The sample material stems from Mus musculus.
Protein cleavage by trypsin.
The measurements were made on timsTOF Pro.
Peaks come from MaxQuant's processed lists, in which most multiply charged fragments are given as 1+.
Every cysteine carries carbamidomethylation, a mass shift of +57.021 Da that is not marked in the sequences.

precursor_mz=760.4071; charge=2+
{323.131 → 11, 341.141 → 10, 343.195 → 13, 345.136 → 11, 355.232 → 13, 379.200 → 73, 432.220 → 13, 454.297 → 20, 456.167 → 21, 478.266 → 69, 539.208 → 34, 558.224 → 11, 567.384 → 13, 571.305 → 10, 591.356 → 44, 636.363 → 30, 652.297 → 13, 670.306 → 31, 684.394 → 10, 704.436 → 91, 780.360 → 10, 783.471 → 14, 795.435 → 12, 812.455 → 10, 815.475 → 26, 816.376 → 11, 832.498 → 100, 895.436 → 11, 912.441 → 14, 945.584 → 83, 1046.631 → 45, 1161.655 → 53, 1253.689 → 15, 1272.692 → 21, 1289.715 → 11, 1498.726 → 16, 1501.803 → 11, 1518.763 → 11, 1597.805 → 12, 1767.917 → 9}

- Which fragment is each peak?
  y3 +MTK = 379.200 | y4 +V = 478.266 | y5 +L = 591.356 | y6 +L = 704.436 | y7 +Q = 832.498 | y8 +L = 945.584 | y9 +T = 1046.631 | y10 +D = 1161.655 | y11 +Q = 1289.715 | b7 = 816.376 | y7-NH3 = 815.475 | y11-NH3 = 1272.692 | y11-H2O++ = 636.363 | b3-H2O = 341.141 | b4-H2O = 456.167 | b6-H2O = 670.306 | b8-NH3 = 912.441 | int(TLQ) = 343.195 | int(LQL) = 355.232

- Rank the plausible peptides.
  ETQDTLQLLVMTK (confidence 99%)

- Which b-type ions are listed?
  b7.

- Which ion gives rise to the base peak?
  The peak at m/z 832.498 comes from y7, that is, the last 7 residues (QLLVMTK), charge 1+.

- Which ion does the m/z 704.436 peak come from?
  m/z 704.436 represents y6, namely the last 6 residues (LLVMTK), charge 1+.

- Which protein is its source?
  Tektin-5 (Tekt5, G5E8A8), residues 436 to 448.